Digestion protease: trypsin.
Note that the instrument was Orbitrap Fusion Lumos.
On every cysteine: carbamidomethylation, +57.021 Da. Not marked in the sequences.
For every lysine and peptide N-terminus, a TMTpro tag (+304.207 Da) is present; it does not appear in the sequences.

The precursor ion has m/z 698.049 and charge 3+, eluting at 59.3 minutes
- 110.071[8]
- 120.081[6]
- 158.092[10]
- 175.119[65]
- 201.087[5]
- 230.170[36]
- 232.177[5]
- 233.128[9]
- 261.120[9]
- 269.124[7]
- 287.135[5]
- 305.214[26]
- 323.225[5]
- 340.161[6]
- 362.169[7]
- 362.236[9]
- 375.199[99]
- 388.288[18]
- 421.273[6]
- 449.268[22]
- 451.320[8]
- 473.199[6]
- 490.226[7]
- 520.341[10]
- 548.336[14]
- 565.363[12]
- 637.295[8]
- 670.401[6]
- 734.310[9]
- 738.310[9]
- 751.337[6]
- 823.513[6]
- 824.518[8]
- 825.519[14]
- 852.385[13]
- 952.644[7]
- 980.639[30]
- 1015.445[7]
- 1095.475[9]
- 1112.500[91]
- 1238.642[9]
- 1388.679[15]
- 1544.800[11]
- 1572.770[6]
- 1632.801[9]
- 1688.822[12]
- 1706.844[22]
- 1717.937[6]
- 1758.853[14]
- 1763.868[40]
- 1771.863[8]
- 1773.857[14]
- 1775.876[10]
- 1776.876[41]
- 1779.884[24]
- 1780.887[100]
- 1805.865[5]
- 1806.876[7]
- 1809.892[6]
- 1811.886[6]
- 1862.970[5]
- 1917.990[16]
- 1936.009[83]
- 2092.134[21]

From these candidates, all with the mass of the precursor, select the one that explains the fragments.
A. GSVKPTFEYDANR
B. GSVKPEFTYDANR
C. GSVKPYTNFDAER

C

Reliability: 0.99
Fragment ions: imm(F) (120.081) | y1-NH3 (158.092) | y1 (175.119) | int AE (201.087) | y2-NH3 (287.135) | tag ion (305.214) | int PYT (362.169) | b1 (362.236) | y3 (375.199) | a2 (421.273) | b2 (449.268) | y4-NH3 (473.199) | y4 (490.226) | a3 (520.341) | b3 (548.336) | y5 (637.295) | y6-NH3 (734.310) | int PYTNFD (738.310) | y6 (751.337) | y7 (852.385) | a4 (952.644) | b4 (980.639) | y8 (1015.445) | y9-NH3 (1095.475) | y9 (1112.500) | y10 (1544.800) | b10 (1717.937) | parent (2092.134)